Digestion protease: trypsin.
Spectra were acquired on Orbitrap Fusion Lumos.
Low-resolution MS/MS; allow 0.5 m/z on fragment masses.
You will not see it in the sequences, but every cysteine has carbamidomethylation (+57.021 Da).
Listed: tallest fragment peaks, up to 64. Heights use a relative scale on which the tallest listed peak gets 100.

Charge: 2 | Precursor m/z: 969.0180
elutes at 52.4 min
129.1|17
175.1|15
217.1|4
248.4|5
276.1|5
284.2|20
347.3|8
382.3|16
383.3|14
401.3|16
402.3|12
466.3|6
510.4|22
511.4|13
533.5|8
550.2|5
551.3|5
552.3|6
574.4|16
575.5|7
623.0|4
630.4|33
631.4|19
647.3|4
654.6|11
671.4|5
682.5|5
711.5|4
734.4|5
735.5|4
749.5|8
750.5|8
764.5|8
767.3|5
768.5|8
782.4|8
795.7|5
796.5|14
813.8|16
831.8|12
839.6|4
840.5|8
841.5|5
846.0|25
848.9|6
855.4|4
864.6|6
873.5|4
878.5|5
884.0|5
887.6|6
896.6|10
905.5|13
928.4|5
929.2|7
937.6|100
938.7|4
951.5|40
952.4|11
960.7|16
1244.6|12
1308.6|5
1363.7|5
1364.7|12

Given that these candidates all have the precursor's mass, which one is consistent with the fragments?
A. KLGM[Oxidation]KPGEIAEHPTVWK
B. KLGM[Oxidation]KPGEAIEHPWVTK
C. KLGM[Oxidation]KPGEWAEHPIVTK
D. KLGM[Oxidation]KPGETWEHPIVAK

Which one? B, KLGM[Oxidation]KPGEAIEHPWVTK.

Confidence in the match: 99%
Annotation:
  129.1 y1-H2O+
  248.4 y2+
  347.3 y3+
  533.5 y4+
  574.4 b5+
  575.5 b5+ M+1
  630.4 y5+
  654.6 b12++ or b6-NH3+
  671.4 b6+
  682.5 y12++
  711.5 b7-NH3+
  749.5 y6-H2O+
  767.3 y6+
  840.5 b8-NH3+
  841.5 b8-NH3+ M+1
  878.5 y7-H2O+
  896.6 y7+
  928.4 b9+
  1363.7 y12+